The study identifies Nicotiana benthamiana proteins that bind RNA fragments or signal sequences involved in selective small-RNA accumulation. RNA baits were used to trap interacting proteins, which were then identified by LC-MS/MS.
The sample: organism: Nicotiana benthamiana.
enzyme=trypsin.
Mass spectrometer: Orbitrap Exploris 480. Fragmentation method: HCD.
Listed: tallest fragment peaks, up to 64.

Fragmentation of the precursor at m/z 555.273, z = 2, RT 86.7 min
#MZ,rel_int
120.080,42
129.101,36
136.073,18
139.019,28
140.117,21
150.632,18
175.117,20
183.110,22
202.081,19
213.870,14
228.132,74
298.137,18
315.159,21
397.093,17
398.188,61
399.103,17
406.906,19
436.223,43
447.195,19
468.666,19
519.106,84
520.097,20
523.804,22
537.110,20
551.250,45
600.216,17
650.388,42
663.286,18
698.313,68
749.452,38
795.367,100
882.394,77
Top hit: LNSPFDFNR
Conf.: very high, 99%
Could also be: none
Mods: none
Bond coverage: 6 of 8
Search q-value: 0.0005
Neutral mass: 1108.531 Da
Ions assigned:
y6: 795.367
y7: 882.394
b2: 228.132
y5: 698.313
y6++: 398.188
y4: 551.250
y3: 436.223
imm. F: 120.080
b3: 315.159
y1: 175.117
int NS: 202.081
b3-NH3: 298.137